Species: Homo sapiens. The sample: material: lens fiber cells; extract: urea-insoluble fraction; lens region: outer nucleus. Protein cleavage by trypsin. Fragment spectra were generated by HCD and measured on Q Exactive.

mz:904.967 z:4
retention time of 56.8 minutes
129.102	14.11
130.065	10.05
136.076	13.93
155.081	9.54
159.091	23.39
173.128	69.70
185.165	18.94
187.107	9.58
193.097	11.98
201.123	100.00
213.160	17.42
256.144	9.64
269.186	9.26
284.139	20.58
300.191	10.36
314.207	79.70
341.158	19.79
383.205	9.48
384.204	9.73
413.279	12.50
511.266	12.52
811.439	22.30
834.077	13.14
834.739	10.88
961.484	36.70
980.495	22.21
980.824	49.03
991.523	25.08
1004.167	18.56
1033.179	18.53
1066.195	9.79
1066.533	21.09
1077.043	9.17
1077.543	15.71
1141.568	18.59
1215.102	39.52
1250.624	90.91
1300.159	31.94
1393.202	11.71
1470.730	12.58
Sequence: no confident match
Precursor neutral mass: 3615.839 Da